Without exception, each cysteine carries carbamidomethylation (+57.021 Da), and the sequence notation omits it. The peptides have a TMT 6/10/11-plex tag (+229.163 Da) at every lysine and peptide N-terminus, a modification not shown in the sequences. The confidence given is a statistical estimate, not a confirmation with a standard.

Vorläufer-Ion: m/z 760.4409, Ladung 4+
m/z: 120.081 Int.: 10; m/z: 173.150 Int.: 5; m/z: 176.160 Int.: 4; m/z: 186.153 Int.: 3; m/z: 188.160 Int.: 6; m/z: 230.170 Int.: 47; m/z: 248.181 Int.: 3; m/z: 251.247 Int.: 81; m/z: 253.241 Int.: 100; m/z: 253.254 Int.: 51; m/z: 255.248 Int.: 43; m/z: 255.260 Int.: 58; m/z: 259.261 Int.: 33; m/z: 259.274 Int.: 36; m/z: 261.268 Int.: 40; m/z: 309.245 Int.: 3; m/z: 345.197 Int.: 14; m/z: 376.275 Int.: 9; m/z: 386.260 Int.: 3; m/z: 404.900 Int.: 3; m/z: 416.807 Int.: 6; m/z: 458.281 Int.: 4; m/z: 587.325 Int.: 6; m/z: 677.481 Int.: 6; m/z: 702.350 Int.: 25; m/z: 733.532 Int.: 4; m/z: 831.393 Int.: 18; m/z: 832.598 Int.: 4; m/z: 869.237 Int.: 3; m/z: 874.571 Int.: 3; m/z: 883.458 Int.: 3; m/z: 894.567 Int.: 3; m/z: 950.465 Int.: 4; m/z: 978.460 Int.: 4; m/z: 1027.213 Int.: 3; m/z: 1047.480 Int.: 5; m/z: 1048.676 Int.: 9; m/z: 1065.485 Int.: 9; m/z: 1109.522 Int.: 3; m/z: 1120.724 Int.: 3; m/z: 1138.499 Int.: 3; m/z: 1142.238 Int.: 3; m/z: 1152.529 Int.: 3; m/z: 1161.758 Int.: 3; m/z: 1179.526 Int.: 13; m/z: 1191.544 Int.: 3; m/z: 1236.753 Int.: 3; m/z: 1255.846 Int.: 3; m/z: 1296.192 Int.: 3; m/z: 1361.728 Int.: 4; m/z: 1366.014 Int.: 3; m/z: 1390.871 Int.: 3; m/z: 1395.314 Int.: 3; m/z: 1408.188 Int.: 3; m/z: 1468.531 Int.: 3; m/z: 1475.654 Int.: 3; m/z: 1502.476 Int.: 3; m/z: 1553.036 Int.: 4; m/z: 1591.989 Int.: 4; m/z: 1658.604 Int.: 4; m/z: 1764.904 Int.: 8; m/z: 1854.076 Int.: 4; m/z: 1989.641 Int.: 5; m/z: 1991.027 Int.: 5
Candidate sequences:
1. DIEDEFSNIKDLITDVKK (prob. 0.99)
Theoretical neutral mass: 3037.7359 Da; Bonds covered: 14 of 17; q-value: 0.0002; Species: Mytilus galloprovincialis
Peak identities: [(120.081, "imm. F"), (230.170, "cleaved tag"), (345.197, "b1"), (376.275, "y1"), (416.807, "y3++"), (458.281, "b2"), (587.325, "b3"), (702.350, "b4"), (733.532, "y2"), (831.393, "b5"), (832.598, "y3"), (950.465, "a6"), (978.460, "b6"), (1047.480, "b7-H2O"), (1048.676, "y5"), (1065.485, "b7"), (1161.758, "y6"), (1179.526, "b8"), (1764.904, "b11")]

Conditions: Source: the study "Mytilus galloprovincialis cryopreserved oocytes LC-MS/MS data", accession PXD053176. Source species: Mytilus galloprovincialis. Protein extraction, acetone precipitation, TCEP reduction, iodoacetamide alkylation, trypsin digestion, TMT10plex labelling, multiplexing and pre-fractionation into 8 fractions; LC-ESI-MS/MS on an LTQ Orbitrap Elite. Sample details: material: oocytes; multiplexed conditions: seawater control, DMSO 1.5 M, ethylene glycol 1.5 M, each cryoprotectant with flash freezing or monitored slow freezing; fraction: 5. The proteins had been digested by trypsin. Mass spectrometer: LTQ Orbitrap Elite.